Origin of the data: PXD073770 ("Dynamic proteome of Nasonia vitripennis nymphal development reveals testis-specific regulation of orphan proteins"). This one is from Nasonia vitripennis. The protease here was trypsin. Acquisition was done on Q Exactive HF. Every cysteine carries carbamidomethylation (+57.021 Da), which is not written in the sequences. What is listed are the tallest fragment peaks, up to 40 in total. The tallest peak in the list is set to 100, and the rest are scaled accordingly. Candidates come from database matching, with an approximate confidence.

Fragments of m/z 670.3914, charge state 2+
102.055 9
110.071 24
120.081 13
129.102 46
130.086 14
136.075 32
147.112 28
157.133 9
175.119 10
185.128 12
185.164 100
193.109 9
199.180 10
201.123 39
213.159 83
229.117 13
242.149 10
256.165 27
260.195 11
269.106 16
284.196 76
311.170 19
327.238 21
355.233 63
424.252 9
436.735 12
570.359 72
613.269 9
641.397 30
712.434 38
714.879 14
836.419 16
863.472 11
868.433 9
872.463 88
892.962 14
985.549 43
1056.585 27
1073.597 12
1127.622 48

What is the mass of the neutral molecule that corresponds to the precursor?
M = (m/z − 1.00728) × 2 = 1338.768 Da.

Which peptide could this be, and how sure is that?
VIAAICAAPNVLK (confidence 99%)

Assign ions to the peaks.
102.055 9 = ?
110.071 24 = ?
120.081 13 = ?
129.102 46 = y1-H2O
130.086 14 = y1-NH3
136.075 32 = ?
147.112 28 = y1
157.133 9 = int IA-CO
175.119 10 = ?
185.128 12 = int IA
185.164 100 = a2
193.109 9 = ?
199.180 10 = ?
201.123 39 = ?
213.159 83 = b2
229.117 13 = ?
242.149 10 = ?
256.165 27 = int IAA
260.195 11 = y2
269.106 16 = ?
284.196 76 = b3
311.170 19 = int PNV
327.238 21 = a4
355.233 63 = b4
424.252 9 = int PNVL
436.735 12 = y8 2+
570.359 72 = y5
613.269 9 = ?
641.397 30 = y6
712.434 38 = y7
714.879 14 = ?
836.419 16 = ?
863.472 11 = ?
868.433 9 = ?
872.463 88 = y8
892.962 14 = ?
985.549 43 = y9
1056.585 27 = y10
1073.597 12 = ?
1127.622 48 = y11